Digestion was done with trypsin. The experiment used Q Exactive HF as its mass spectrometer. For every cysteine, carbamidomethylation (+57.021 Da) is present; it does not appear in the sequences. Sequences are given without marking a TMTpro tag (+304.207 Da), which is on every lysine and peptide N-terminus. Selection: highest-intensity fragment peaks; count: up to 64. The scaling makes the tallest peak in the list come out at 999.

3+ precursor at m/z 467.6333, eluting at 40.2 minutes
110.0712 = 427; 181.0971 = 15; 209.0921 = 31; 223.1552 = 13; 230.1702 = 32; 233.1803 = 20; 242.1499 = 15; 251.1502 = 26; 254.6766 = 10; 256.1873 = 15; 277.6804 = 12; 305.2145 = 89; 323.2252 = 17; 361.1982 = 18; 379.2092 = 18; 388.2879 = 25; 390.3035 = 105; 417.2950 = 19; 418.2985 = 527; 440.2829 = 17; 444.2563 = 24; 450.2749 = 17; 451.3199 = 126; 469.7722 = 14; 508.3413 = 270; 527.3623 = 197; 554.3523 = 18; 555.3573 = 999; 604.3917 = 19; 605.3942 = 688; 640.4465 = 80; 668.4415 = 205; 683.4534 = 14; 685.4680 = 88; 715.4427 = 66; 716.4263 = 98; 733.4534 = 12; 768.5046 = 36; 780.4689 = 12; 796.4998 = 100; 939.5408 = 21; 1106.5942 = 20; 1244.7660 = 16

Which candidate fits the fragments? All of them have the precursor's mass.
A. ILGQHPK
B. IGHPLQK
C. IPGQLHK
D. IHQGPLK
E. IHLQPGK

Option E. b and y ion matches: 2 for A, 2 for B, 2 for C, 3 for D and 9 for E.

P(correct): 0.99
Explained peaks:
  555.36 b2
  605.39 y3
  418.30 b1
  110.07 imm(H)
  508.34 y2
  668.44 b3
  527.36 a2
  451.32 y1
  390.30 a1
  796.50 b4
  716.43 y4-NH3
  305.21 tag ion
  640.45 a3
  715.44 y4-H2O
  768.50 a4
  251.15 int. HL
  379.21 int. HLQ
  242.15 int. LQ
  223.16 int. HL-CO
  733.45 y4
  254.68 y2++